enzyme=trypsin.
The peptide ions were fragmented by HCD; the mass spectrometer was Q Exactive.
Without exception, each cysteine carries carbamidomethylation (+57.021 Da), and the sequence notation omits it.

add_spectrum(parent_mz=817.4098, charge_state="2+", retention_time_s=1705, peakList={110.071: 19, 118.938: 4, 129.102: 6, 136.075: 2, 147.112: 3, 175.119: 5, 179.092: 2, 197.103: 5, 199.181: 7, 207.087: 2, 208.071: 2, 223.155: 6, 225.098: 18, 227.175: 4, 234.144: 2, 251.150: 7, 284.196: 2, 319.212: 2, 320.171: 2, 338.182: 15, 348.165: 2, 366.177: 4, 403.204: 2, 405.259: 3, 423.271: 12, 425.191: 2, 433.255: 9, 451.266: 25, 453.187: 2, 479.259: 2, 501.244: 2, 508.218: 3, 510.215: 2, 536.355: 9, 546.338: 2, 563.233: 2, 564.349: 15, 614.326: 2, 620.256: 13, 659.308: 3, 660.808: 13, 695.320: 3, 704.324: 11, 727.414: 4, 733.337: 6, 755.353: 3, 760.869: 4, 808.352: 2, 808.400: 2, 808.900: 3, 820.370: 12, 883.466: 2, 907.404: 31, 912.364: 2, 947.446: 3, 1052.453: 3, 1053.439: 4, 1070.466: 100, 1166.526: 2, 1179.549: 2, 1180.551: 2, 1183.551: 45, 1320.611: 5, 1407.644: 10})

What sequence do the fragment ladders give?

Charge 2+ and m/z 817.4098 put the neutral mass of the precursor at 1632.805 Da.

y series read C-terminus first; origin at water plus a proton (19.018):
y1 175.119: +156.101 = R
y3 403.204: +228.085 = maybe M + P, or N + N; order not shown
y4 563.233: +160.029 = C(+57.02)
y5 620.256: +57.023 = G
y6 733.337: +113.081 = L/I
y7 820.370: +87.033 = S
y8 907.404: +87.034 = S
y9 1070.466: +163.062 = Y
y10 1183.551: +113.085 = L/I
y11 1320.611: +137.060 = H
y12 1407.644: +87.033 = S
Delta (MH+ - last y): 226.17 = maybe L/I + L/I

From a start of one proton (1.007), the b ions read from the N-terminal end:
b2 227.175: +226.168 = maybe L/I + L/I
b4 451.266: +224.091 = maybe H + S; order not shown
b5 564.349: +113.083 = L/I
b6 727.414: +163.065 = Y

That gives [226.168]SHLYSSLGC[228.085]R; these steps do not settle the rest. L is written for L/I.

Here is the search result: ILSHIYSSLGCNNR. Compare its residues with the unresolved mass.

IL weighs 226.168, for the gap of 226.168.
NN weighs 228.086, for the gap of 228.085.
Its calculated mass is 1632.804 Da, and the precursor gives 1632.805.

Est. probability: 99%
Annotation: 110.071 is imm(H); 136.075 is imm(Y); 175.119 is y_1; 197.103 is int. SH-CO; 199.181 is a_2; 207.087 is int. SH-H2O; 223.155 is int. HI-CO; 225.098 is int. SH; 227.175 is b_2; 251.150 is int. HI; 320.171 is int. LSH-H2O; 338.182 is int. LSH; 403.204 is y_3; 423.271 is a_4; 433.255 is b_4-H2O; 451.266 is b_4; 501.244 is int. SHIY; 536.355 is a_5; 546.338 is b_5-H2O; 563.233 is y_4; 564.349 is b_5; 620.256 is y_5; 660.808 is y_11++; 695.320 is y_12-H2O++; 704.324 is y_12++; 727.414 is b_6; 733.337 is y_6; 760.869 is y_13++; 808.400 is prec-H2O++; 808.900 is prec-NH3++; 820.370 is y_7; 883.466 is b_8-H2O; 907.404 is y_8; 1052.453 is y_9-H2O; 1053.439 is y_9-NH3; 1070.466 is y_9; 1166.526 is y_10-NH3; 1183.551 is y_10; 1320.611 is y_11; 1407.644 is y_12